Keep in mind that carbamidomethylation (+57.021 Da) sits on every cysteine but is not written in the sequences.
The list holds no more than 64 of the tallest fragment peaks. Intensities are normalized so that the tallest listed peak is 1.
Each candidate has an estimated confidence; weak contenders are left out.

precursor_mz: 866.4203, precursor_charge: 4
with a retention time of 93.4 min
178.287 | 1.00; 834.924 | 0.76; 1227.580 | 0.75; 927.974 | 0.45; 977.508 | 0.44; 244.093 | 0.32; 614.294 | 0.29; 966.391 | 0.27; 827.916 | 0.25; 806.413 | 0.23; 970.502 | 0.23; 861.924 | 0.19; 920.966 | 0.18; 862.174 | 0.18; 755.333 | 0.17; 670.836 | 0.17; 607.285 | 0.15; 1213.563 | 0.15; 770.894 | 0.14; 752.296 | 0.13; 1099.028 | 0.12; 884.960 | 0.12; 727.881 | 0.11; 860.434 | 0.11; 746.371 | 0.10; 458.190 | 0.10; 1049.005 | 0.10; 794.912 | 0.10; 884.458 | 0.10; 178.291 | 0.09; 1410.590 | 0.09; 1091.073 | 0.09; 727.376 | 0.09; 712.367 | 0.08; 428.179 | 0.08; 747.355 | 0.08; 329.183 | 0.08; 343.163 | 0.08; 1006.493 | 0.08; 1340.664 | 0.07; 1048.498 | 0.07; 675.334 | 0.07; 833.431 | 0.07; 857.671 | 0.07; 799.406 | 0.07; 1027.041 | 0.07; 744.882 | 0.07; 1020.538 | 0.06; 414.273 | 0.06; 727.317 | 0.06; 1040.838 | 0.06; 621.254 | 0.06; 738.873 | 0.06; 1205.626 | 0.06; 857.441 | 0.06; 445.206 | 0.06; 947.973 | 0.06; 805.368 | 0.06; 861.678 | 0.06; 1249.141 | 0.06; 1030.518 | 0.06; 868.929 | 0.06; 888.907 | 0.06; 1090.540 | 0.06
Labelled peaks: y6 (727.317), y10 (1227.580), y10^2 (614.294), y11 (1340.664), y11^2 (670.836), y12^2 (727.376), y13^2 (770.894), y14^2 (806.413), y15^2 (834.924), y16^2 (884.458), y17^2 (927.974), y18^2 (977.508), y19^2 (1027.041), y20^2 (1091.073), y22^2 (1205.626), y23^2 (1249.141), y28^3 (1040.838), b2 (244.093), b3 (343.163), b4 (458.190), b5 (621.254), b6 (752.296), b8 (966.391), b12 (1410.590), p-H2O^4 (861.924), int. GASL (329.183), int. STQQ (445.206), y12^2 iso1 (727.881), p-H2O^4 iso1 (862.174), y16^2 iso1 (884.960)
First choice: DQVDYMDVSTQQVVSVGASLIPFLE[+14.0157]HDDANR
Certainty: 80%
Could also be: something unlisted (20%)

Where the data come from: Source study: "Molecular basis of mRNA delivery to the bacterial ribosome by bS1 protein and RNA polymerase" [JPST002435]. Material from Escherichia coli was analysed. Experimental condition: fraction: peptide SEC fraction 6. Proteins were digested with trypsin. Spectra from Orbitrap Fusion Lumos, fragmentation method HCD.